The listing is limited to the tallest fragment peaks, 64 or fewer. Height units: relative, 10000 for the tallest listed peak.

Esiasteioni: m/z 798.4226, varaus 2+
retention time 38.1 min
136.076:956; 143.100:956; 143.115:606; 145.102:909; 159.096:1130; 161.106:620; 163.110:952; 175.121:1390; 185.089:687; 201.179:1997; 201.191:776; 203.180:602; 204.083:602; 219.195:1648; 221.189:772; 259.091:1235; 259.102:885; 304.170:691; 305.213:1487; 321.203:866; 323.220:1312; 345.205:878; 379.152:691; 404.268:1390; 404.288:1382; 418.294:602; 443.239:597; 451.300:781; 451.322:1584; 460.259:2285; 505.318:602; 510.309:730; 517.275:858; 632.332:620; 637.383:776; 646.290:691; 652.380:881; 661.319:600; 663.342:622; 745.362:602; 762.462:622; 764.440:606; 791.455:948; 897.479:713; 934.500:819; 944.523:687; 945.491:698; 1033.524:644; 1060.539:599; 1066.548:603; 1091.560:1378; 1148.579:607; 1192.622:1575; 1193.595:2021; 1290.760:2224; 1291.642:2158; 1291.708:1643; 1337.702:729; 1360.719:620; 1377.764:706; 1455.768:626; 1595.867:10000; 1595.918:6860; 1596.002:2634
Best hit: (+304.21)-VTFGLAAGDWVR
Chance of being right: 0.90
Formula: C67[13C]7H114N19[15N]O19
Theoretical neutral mass: 1594.8774 Da
Intensity explained: 26%
Backbone bonds with an ion: 6 of 11
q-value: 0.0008
Order not fixed by the main ion series: G4-A7, G8-D9, W10-V11
Interpreted peaks: 159.096 -> Imm-W | 175.121 -> y1 | 305.213 -> whole tag | 404.288 -> b1 | 443.239 -> y3-NH3 | 460.259 -> y3 | 505.318 -> b2 | 632.332 -> y5 | 652.380 -> b3 | 944.523 -> y9 | 1091.560 -> y10 | 1192.622 -> y11 | 1595.918 -> precursor

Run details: organism=Arachis hypogaea. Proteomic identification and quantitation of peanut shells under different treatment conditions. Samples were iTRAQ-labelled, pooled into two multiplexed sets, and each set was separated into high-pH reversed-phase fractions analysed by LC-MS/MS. Protease: trypsin. The instrument was TripleTOF 5600.